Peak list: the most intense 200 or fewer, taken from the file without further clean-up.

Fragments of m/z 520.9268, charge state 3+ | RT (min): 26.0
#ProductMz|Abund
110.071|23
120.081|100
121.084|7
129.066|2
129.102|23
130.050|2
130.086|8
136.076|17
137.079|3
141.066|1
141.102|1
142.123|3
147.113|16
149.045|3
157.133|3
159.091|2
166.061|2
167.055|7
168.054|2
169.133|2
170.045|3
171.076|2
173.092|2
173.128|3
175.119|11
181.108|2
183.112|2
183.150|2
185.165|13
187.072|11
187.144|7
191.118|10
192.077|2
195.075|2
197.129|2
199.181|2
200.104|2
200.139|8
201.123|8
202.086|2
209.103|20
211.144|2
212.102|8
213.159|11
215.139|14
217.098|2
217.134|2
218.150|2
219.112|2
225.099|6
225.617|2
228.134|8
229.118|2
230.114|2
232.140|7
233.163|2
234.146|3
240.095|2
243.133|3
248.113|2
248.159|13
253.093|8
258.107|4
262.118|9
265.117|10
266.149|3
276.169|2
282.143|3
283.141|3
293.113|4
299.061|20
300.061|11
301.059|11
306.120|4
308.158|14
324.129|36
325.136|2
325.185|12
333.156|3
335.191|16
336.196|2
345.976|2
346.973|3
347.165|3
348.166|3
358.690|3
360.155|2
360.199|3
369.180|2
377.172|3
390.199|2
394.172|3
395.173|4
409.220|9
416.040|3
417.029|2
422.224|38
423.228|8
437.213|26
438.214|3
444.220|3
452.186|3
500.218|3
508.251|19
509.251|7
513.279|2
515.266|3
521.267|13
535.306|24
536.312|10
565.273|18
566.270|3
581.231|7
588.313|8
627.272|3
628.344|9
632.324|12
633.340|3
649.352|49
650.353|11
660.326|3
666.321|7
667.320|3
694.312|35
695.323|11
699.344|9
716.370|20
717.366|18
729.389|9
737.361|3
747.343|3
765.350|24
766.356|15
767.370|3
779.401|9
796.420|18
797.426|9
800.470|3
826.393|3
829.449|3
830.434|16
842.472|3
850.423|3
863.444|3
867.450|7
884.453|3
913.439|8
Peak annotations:
ion	m/z
y1 +K	147.11
y2 +T	248.16
y3 +S	335.19
y4 +S	422.22
y5 +L	535.31
y6 +N	649.35
y7 +F	796.42
y8 +A	867.45
b2 +AH	209.10
b3 +D	324.13
b4 +I	437.21
b4^2+	219.11
b5 +A	508.25
b6 +G	565.27
b6^2+	283.14
b7 +E	694.31
b8 +A	765.35
y1-H2O	129.10
y1-NH3	130.09
y3-H2O^2+	159.09
y6-NH3	632.32
y7-NH3	779.40
y7-NH3^2+	390.20
y8-NH3	850.42
b3-H2O	306.12
b8-H2O	747.34
a2	181.11
a4	409.22
a7	666.32
a8	737.36
AG internal	129.07
LS-CO internal	173.13
LS-H2O internal	183.11
GE internal	187.07
NL-CO internal	200.14
LS internal	201.12
HD-CO internal	225.10
NL internal	228.13
DI internal	229.12
AGE-H2O internal	240.10
HD internal	253.09
AGE internal	258.11
FN internal	262.12
AFN internal	333.16
immonium H	110.07
immonium F	120.08
immonium F M+1	121.08
y3 M+1	336.20
y4 M+1	423.23
b4 M+1	438.21
b5 M+1	509.25
y5 M+1	536.31
y6 M+1	650.35
a7 M+1	667.32
b8 M+1	766.36
y7 M+1	797.43
Possible peptides:
* AHDIAGEAFNLSSTK 50%
* AHDLAGEAFNLSSTK 50%
Mass alone cannot separate the I and L versions.
Precursor neutral mass: 1559.759 Da

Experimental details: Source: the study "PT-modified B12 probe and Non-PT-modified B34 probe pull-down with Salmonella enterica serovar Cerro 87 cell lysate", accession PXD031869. Organism(s): Salmonella enterica subsp. enterica serovar Cerro. Sample conditions: strain: Cerro 87; material: cell lysate pull-down; medium: LB; treatment: PT-modified DNA probe B12 pull-down. Protein cleavage by trypsin. Measured on Q Exactive.